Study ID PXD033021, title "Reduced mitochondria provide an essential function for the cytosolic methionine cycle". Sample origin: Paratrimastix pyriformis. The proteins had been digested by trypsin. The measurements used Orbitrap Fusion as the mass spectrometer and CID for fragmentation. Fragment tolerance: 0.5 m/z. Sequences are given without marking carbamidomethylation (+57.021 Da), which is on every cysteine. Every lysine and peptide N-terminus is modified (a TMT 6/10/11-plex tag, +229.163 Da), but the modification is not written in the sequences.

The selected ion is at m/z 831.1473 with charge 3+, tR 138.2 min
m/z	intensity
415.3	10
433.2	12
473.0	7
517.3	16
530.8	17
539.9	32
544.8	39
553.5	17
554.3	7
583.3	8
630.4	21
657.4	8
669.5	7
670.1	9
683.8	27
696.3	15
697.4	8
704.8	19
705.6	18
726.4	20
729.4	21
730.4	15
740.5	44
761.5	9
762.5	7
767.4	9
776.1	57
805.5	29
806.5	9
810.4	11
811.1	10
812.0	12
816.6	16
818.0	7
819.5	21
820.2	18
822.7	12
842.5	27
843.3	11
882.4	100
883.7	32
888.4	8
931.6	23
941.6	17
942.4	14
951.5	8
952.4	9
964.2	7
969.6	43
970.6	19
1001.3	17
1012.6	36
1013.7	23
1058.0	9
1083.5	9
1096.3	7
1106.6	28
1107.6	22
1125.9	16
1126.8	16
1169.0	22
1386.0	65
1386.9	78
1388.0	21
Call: ANPALADSHPYIAVLVLQTIR, probability 0.99
Chemical formula: C111[13C]4H188N29[15N]O31
Share of listed intensity explained: 56%
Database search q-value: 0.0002
Protein: Choline-binding surface protein A (PAPYR_6224, A0ABQ8UFR4)
Protein positions: 549-569
Order taken from the database: P3-A4, P10-Y11, Q18-R21
Peaks accounted for:
| m/z | ion |
|---|---|
| 517.3 | y4 |
| 630.4 | y5 |
| 729.4 | y6 |
| 842.5 | y7 |
| 941.6 | y8 |
| 1012.6 | y9 |
| 1125.9 | y10 |
| 1386.0 | y12 |
| 805.5 | y14²⁺ |
| 1096.3 | y20²⁺ |
| 415.3 | b2 |
| 583.3 | b4 |
| 696.3 | b5 |
| 767.4 | b6 |
| 882.4 | b7 |
| 969.6 | b8 |
| 1106.6 | b9 |
| 683.8 | b11²⁺ |
| 740.5 | b12²⁺ |
| 776.1 | b13²⁺ |
| 931.6 | b16²⁺ |
| 951.5 | b8-H2O |
| 952.4 | b8-NH3 |
| 816.6 | b14-H2O²⁺ |
| 697.4 | b5+i |
| 843.3 | y7+i |
| 970.6 | b8+i |
| 1013.7 | y9+i |
| 1107.6 | b9+i |